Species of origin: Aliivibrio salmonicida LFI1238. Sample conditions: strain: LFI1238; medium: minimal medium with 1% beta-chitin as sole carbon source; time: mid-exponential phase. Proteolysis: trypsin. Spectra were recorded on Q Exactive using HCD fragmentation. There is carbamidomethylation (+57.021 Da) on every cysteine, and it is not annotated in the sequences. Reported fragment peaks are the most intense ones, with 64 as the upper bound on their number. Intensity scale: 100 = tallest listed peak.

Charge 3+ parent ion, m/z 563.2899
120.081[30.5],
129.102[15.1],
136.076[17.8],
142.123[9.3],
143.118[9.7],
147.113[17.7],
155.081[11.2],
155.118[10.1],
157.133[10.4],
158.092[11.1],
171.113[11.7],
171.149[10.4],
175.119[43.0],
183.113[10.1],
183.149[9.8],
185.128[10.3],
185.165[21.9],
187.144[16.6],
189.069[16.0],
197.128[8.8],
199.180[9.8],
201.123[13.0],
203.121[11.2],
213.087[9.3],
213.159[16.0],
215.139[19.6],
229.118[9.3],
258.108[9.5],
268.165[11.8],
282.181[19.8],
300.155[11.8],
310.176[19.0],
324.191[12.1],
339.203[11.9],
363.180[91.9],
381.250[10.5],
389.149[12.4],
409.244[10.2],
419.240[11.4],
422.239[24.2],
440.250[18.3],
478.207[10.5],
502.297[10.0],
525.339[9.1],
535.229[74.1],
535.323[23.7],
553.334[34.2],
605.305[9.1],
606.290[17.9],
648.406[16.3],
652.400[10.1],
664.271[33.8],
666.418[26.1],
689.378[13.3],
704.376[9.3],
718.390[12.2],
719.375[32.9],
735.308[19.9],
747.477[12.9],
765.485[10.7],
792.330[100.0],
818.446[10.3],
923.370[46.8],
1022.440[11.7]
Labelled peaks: {"155.081": "GP internal", "157.133": "LA-CO internal", "158.092": "y1-NH3", "175.119": "y1", "185.128": "LA internal", "185.165": "IV-CO internal", "187.144": "a2", "189.069": "MG internal", "197.128": "b2-H2O", "213.159": "IV internal", "215.139": "b2", "258.108": "GAE internal", "268.165": "GPL internal", "282.181": "PLA internal", "339.203": "GPLA internal", "363.180": "y3", "389.149": "MGAE internal", "478.207": "y4", "525.339": "a6", "535.229": "y5", "535.323": "b6-H2O", "553.334": "b6", "648.406": "b7-H2O", "664.271": "y6", "666.418": "b7", "735.308": "y7", "747.477": "b8-H2O", "765.485": "b8", "792.330": "y8", "923.370": "y9", "1022.440": "y10"}
Shortlist: {"LTGPLAIVMGAEGDGMR": "almost certain, 98%"}
PTMs: none; Chemical formula: C71H122N20O23S2; Calculated monoisotopic mass: 1686.8433 Da; Precursor mass error: +2.7 ppm; Matched intensity: 63%; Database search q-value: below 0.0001; Source protein: 23S rRNA (guanosine-2'-O-)-methyltransferase RlmB (rlmB, B6EMP7); Residues: 188-204; Taxon: Aliivibrio salmonicida; Observed mass: 1686.848 Da; Order not shown by the fragments: L1-T2, G3-A6, G15-M16